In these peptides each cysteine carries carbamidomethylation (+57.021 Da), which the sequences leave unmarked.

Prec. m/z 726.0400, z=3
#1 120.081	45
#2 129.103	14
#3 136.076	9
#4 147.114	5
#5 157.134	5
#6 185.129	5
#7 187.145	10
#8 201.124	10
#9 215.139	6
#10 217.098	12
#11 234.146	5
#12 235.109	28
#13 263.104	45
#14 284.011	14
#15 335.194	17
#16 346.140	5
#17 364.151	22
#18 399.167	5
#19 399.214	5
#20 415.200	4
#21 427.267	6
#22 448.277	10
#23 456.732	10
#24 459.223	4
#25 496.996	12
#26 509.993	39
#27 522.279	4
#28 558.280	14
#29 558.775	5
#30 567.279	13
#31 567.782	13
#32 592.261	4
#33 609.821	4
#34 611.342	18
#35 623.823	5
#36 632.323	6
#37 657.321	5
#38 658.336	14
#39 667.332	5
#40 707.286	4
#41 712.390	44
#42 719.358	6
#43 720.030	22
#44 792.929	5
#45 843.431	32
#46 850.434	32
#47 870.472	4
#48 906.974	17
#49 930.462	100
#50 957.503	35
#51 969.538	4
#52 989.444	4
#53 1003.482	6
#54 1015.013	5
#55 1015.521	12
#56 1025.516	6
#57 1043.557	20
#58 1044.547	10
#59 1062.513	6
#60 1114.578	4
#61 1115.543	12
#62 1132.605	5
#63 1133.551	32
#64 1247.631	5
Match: FDTIDDKVGAAISMTYITSK
Posterior probability: 0.90
Mods: none; Chemical formula: C96H154N22O33S; Precursor mass error: +9.7 ppm; Explained intensity: 81%
Assignments: imm(F) (120.081), y1-H2O (129.103), imm(Y) (136.076), y1 (147.114), internal AI-CO (157.134), internal AI (185.129), internal TI-CO (187.145), internal IS (201.124), internal TI (215.139), y2 (234.146), a2 (235.109), b2 (263.104), y3 (335.194), b3-H2O (346.140), b3 (364.151), y4 (448.277), y8-H2O^2+ (456.732), b4-H2O (459.223), y9^2+ (522.279), b11-H2O^2+ (558.280), b11^2+ (567.279), b11^2+ 13C (567.782), b5 (592.261), y5 (611.342), b12^2+ (623.823), b13-H2O^2+ (658.336), b13^2+ (667.332), b6 (707.286), y6 (712.390), prec-H2O^3+ (720.030), y15^2+ (792.929), y7 (843.431), y16^2+ (850.434), y17^2+ (906.974), y8 (930.462), y18^2+ (957.503), y19^2+ (1015.013), y19^2+ 13C (1015.521), y9 (1043.557), b10 (1062.513), y10 (1114.578), b11-H2O (1115.543), b11 (1133.551)

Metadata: The specimen is from Homo sapiens. The protease used was trypsin. Fragmentation was carried out by HCD.